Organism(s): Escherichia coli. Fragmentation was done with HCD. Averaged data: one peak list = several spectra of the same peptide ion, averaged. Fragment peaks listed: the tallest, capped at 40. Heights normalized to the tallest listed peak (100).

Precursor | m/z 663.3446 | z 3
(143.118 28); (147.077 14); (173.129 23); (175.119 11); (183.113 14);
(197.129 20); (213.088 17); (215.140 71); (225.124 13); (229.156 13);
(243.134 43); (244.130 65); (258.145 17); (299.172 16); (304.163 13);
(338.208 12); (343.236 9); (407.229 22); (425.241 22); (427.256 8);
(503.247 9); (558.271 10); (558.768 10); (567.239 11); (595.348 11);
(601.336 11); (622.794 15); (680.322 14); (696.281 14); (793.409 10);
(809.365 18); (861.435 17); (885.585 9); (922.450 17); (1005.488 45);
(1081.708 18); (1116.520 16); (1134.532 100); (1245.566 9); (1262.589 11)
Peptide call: ELLSIGIQPDILIC[Glutathione]R (firm)
Chemical formula: C85H146N22O28S2
Matched intensity: 53%
Bonds covered: 7 of 14
Species: Escherichia coli
Residues whose order the peaks leave open: E1-L2, L3-I7, P9-D10, I13-C14
Annotation: 175.119 y1, 213.088 PD internal, 215.140 a2, 225.124 b2-H2O, 243.134 b2, 258.145 SIG internal, 299.172 GIQ internal, 338.208 b3-H2O, 425.241 b4-H2O, 558.768 y7-H2O++, 595.348 b6-H2O, 622.794 y8-H2O++, 696.281 y3, 809.365 y4, 922.450 y5, 1116.520 y7-H2O, 1134.532 y7, 1245.566 y8-NH3, 1262.589 y8